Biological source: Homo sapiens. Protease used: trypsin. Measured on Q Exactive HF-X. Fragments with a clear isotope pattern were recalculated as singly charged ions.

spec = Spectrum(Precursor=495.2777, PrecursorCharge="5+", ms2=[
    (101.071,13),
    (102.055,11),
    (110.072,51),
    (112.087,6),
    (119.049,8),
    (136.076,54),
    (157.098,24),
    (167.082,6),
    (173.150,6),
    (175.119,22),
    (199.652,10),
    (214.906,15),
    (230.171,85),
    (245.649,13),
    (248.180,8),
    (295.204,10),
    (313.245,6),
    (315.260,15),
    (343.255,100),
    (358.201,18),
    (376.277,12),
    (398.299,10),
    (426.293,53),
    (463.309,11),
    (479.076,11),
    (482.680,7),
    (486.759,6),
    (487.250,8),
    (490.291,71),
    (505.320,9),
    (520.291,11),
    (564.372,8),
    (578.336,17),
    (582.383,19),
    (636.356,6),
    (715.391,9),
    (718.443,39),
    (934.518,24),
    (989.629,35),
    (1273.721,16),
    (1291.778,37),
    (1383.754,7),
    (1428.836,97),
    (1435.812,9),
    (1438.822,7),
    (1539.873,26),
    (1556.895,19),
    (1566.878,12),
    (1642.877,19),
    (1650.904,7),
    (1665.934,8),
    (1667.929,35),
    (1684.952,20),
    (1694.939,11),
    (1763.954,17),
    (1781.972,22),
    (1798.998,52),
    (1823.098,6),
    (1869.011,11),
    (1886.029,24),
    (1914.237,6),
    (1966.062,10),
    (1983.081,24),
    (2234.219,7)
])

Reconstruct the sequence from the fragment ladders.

The precursor at m/z 495.2777, charge 5+, has a neutral mass of 2471.352 Da.

y fragments, read from the C-terminus, starting with one water and one proton (19.018):
y1 175.119: +156.101 = R
y 718.443: +543.324 = a gap consistent with K(+229.16) + W
y 934.518: +216.075 = a gap consistent with D + T, or E + S
y 1291.778: +357.260 = K(+229.16)
y 1428.836: +137.058 = H
y 1556.895: +128.059 = Q
y 1684.952: +128.057 = Q
y 1798.998: +114.046 = N
y 1886.029: +87.031 = S
y 1983.081: +97.052 = P
Intact peptide (MH+) less the final y ion: 489.28 = a gap consistent with L/I + M(+15.99), or P + Y, after taking off the terminal +229.16

From the N-terminus, the b series, with one proton (1.007) as its origin:
b1 343.255: +342.248 = L/I with the terminal +229.16
b2 490.291: +147.036 = M(+15.99)

These singly charged ions give only part of the sequence: (+229.16)-LM(+15.99)PSNQQHK(+229.16)[216.075][543.324]R. Each L may be isoleucine.

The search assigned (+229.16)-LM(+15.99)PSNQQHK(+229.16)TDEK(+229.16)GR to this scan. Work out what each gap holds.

TD accounts for the 216.075 gap (calc. 216.075).
EK(+229.16)G accounts for the 543.324 gap (calc. 543.322).
Peptide mass: 2471.352 Da (calculated).

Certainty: confident
Interpreted peaks:
101.071: imm(Q)
102.055: imm(E)
110.072: imm(H)
112.087: imm(R-17)
175.119: y1
230.171: tag ion
295.204: y3^2+
315.260: a1
343.255: b1
426.293: b2-64
490.291: b2
718.443: y4
934.518: y6
1291.778: y7
1428.836: y8
1539.873: y9-17
1556.895: y9
1667.929: y10-17
1684.952: y10
1781.972: y11-17
1798.998: y11
1869.011: y12-17
1886.029: y12
1966.062: y13-17
1983.081: y13